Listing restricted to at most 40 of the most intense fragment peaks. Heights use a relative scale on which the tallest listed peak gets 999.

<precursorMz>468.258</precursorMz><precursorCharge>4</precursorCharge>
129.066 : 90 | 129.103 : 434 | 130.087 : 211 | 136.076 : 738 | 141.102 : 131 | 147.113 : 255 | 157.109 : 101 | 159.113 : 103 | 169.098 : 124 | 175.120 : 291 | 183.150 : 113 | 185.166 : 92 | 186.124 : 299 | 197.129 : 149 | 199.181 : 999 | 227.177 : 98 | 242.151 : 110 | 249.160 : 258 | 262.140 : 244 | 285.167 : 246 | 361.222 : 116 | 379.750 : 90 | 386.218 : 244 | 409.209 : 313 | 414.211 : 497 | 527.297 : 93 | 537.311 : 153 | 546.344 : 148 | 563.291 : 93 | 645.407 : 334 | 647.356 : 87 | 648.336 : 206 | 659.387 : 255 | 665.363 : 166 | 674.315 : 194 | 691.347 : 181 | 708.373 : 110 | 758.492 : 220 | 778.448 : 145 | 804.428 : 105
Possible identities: {"RQEINEENVIVK[+57.0215]VSR": "medium, 75%"}
Observed mass: 1869.003 Da
Interpreted peaks:
129.066 : 90 (?) | 129.103 : 434 (?) | 130.087 : 211 (?) | 136.076 : 738 (?) | 141.102 : 131 (?) | 147.113 : 255 (?) | 157.109 : 101 (y1-H2O) | 159.113 : 103 (?) | 169.098 : 124 (?) | 175.120 : 291 (y1) | 183.150 : 113 (?) | 185.166 : 92 (?) | 186.124 : 299 (?) | 197.129 : 149 (?) | 199.181 : 999 (?) | 227.177 : 98 (?) | 242.151 : 110 (?) | 249.160 : 258 (?) | 262.140 : 244 (?) | 285.167 : 246 (b2) | 361.222 : 116 (y3) | 379.750 : 90 (y6(2+)) | 386.218 : 244 (a3) | 409.209 : 313 (?) | 414.211 : 497 (b3) | 527.297 : 93 (b4) | 537.311 : 153 (?) | 546.344 : 148 (y4) | 563.291 : 93 (?) | 645.407 : 334 (y5) | 647.356 : 87 (?) | 648.336 : 206 (?) | 659.387 : 255 (?) | 665.363 : 166 (?) | 674.315 : 194 (?) | 691.347 : 181 (?) | 708.373 : 110 (?) | 758.492 : 220 (y6) | 778.448 : 145 (?) | 804.428 : 105 (?)

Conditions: Proteins were proteolysed with trypsin. These are HCD spectra.